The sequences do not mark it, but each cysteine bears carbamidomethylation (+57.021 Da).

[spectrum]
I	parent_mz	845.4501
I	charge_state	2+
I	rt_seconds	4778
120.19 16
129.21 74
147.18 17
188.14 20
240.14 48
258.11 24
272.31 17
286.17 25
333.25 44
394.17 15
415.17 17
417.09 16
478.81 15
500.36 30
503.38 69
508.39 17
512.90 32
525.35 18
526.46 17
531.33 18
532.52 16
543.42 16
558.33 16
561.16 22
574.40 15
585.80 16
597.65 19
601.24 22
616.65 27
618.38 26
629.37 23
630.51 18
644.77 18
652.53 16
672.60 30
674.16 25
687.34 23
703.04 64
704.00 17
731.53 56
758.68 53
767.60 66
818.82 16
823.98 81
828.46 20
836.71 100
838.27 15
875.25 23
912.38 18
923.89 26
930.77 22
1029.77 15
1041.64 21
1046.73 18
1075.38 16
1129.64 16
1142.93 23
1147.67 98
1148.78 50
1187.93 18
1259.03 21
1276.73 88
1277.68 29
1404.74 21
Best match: (carb)-IEKETTTIIDGLGEK
Reliability: 75%
Other candidates: none of these, probability 25%
Marked peaks:
  836.71 prec-H2O^2+
  1147.67 y11
  1276.73 y12
  129.21 a1
  503.38 y5
  767.60 y14^2+
  703.04 y13^2+
  731.53 y7
  1148.78 y11 isotope
  333.25 y3
  1277.68 y12 isotope
  618.38 y6
  286.17 b2
  258.11 a2 or y2-H2O
  1404.74 y13
  828.46 b7-H2O
  525.35 b4-H2O
  1046.73 y10
  147.18 y1
  543.42 b4
  1129.64 y11-H2O
  574.40 y11^2+

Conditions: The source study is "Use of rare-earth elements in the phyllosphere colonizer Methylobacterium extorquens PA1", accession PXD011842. The biological material was derived from Methylorubrum extorquens PA1. Recorded for this sample: strain: PA1; material: bacterial cells. The proteins had been digested by trypsin. Spectra were acquired by HCD fragmentation; the instrument was Orbitrap Fusion. Fragments were measured at unit resolution, so match them within 0.5 m/z.